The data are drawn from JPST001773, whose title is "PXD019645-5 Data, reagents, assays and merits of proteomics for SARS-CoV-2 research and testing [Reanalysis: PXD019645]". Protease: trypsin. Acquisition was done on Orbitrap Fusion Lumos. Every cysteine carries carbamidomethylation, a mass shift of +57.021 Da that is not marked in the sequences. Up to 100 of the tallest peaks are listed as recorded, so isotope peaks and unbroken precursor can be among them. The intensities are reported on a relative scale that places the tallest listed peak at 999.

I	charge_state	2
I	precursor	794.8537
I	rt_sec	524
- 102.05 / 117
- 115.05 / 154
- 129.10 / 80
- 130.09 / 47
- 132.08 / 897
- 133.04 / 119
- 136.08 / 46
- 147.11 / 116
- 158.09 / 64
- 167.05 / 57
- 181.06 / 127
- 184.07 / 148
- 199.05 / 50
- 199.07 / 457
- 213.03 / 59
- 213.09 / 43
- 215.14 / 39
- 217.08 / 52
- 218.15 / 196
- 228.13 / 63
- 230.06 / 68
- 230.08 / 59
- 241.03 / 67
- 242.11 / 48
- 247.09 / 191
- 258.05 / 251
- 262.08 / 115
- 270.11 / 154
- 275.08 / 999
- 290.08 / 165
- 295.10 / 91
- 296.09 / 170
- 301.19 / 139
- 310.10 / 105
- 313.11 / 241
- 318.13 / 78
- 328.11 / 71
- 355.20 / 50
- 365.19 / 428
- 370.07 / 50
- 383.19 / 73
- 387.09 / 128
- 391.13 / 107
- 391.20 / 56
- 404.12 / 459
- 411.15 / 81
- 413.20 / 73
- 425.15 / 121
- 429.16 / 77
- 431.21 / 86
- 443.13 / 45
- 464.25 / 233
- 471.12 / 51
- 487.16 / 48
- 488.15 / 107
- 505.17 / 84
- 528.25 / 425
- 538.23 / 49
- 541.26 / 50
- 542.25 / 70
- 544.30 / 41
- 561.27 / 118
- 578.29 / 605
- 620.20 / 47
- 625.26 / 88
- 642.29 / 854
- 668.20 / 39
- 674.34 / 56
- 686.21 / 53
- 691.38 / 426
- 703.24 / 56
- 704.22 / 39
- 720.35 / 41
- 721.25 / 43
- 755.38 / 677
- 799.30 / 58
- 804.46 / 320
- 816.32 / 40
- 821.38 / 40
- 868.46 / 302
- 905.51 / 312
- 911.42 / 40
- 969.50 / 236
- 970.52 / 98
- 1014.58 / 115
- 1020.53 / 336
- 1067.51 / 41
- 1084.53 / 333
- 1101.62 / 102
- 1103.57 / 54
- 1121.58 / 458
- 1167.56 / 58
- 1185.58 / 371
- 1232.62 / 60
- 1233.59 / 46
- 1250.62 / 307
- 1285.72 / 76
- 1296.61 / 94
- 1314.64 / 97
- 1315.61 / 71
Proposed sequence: NCETDTLINYM(ox)AK - 99%
PTMs: oxidation on M11 | Mass error: +1.2 ppm | Matched intensity: 72% | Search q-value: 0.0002 | Observed mass: 1587.693 Da | Order not shown by the fragments: N1-C2
Matched peaks: 147.11 is y1; 218.15 is y2; 365.19 is y3; 528.25 is y4; 642.29 is y5; 755.38 is y6; 868.46 is y7; 969.50 is y8; 1084.53 is y9; 1185.58 is y10; 275.08 is b2; 404.12 is b3; 505.17 is b4; 620.20 is b5; 721.25 is b6; 129.10 is y1-H2O; 130.09 is y1-NH3; 301.19 is y3-CH4SO; 464.25 is y4-CH4SO; 578.29 is y5-CH4SO; 625.26 is y5-NH3; 691.38 is y6-CH4SO; 804.46 is y7-CH4SO; 905.51 is y8-CH4SO; 1020.53 is y9-CH4SO; 1067.51 is y9-NH3; 1121.58 is y10-CH4SO; 1167.56 is y10-H2O; 1250.62 is y11-CH4SO; 1296.61 is y11-H2O; 258.05 is b2-NH3; 387.09 is b3-NH3; 487.16 is b4-H2O; 488.15 is b4-NH3; 703.24 is b6-H2O; 704.22 is b6-NH3; 816.32 is b7-H2O; 247.09 is a2; 199.07 is int. TD-H2O; 215.14 is int. TL; 217.08 is int. TD; 228.13 is int. IN; 262.08 is int. CE-CO; 290.08 is int. CE; 318.13 is int. TDT; 391.13 is int. CET; 391.20 is int. INY; 425.15 is int. NYM(ox); 431.21 is int. TDTL; 538.23 is int. INYM(ox); 102.05 is imm(E); 133.04 is imm(C(cam)); 136.08 is imm(Y)